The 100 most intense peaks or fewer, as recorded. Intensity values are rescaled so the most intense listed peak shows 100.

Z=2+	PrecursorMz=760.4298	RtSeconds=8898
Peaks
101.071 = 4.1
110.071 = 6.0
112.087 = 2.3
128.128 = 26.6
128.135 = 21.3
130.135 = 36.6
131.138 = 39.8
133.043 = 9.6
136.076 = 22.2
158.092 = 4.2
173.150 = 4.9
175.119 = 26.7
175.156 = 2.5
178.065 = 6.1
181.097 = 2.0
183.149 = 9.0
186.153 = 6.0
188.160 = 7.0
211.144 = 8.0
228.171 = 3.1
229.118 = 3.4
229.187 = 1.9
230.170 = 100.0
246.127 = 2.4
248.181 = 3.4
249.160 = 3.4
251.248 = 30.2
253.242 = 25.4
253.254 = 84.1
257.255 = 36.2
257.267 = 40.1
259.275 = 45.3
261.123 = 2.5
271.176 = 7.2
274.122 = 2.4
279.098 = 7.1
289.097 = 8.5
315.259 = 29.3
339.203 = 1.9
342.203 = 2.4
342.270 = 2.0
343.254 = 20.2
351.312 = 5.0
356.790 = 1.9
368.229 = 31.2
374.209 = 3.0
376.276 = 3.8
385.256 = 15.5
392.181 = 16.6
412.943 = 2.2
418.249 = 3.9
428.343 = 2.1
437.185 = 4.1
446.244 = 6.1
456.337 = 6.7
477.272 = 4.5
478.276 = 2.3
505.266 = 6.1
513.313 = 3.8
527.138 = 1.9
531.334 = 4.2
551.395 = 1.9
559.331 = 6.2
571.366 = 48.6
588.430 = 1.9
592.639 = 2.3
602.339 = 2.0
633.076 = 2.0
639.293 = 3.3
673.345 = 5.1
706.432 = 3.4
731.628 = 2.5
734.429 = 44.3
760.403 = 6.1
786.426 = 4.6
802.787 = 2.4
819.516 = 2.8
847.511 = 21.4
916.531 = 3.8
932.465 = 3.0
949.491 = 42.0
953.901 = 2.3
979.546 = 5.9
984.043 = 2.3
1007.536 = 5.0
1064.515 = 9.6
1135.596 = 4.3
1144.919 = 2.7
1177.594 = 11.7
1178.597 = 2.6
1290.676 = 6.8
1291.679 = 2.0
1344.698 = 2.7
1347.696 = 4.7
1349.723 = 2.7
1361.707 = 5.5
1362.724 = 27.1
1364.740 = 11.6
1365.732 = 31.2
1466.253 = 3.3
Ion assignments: 230.17 whole tag, 571.37 b3, 734.43 b4, 949.49 y7, 131.14 tag reporter, 130.14 tag reporter, 368.23 y3-NH3, 315.26 a1, 175.12 y1, 128.13 tag reporter, 136.08 imm(Y), 847.51 b5, 128.14 tag reporter, 343.25 b1, 392.18 internal IDY, 385.26 y3, 1177.59 y9, 133.04 imm(C(cam)), 1064.52 y8, 271.18 y2-NH3, 456.34 b2, 505.27 internal IDYL, 979.55 a6, 673.35 y5, 1007.54 b6, 786.43 y6, 1135.60 b7, 158.09 y1-NH3, 101.07 imm(Q), 437.19 internal YLC[Carbamidomethyl], 513.31 y4, 706.43 a4, 932.47 y7-NH3, 819.52 a5, 1178.60 y9 isotope, 112.09 imm(R-NH3), 428.34 a2, 339.20 internal QPL
Best candidate: [TMT6plex]-IIDYLC[Carbamidomethyl]QPLR
Confidence in the match: near certain
Monoisotopic mass: 1518.8431 Da
Intensity explained: 55%
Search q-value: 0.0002
From protein: AP-1 complex subunit beta-1 (MGAL_10B027472, A0A8B6DB68)
Location: 118-127
Protein's organism: Mytilus galloprovincialis

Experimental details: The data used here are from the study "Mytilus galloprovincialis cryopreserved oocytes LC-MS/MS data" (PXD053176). The sample was obtained from Mytilus galloprovincialis. Sample details: material: oocytes; multiplexed conditions: seawater control, DMSO 1.5 M, ethylene glycol 1.5 M, each cryoprotectant with flash freezing or monitored slow freezing; fraction: 6. The sample was digested using trypsin. Instrument = LTQ Orbitrap Elite.